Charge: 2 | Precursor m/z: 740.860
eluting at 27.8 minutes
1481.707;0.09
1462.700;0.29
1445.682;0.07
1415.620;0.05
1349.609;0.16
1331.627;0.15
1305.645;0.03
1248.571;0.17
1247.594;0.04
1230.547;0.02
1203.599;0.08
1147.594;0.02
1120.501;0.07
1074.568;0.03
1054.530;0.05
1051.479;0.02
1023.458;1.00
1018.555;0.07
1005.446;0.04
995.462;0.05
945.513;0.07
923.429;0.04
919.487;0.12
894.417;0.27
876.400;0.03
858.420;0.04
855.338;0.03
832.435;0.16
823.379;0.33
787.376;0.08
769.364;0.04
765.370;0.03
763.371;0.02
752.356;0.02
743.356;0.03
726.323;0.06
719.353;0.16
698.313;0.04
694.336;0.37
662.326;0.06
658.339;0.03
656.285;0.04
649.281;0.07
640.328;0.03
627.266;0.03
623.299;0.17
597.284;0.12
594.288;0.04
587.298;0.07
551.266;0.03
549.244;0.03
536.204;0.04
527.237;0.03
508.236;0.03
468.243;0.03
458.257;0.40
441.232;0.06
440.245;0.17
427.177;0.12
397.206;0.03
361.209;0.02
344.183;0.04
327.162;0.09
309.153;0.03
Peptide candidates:
- YNEELIGITEDGK, highly likely
Mods: none | Molecular formula: C64H101N15O25 | Monoisotopic mass: 1479.7093 Da | Intensity explained: 11% | Bond coverage: 7 of 12 | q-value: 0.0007 | Protein match: AB hydrolase-1 domain-containing protein (PDIGIT_LOCUS7541, A0A9W4UGJ0) | Taxon: Periconia digitata | Measured neutral mass: 1479.705 Da
Matched peaks: 549.244: y5, 662.326: y6, 719.353: y7, 832.435: y8, 945.513: y9, 1074.568: y10, 1203.599: y11, 536.204: b4, 649.281: b5

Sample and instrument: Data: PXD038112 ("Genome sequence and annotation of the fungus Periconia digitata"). The sample was sourced from Periconia digitata. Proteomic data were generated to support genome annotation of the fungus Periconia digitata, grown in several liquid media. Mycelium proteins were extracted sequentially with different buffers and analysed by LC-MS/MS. The sample: strain: Y3 (CNCM I-4278); material: mycelium. Protease: trypsin. Tandem mass spectra were obtained on timsTOF Pro.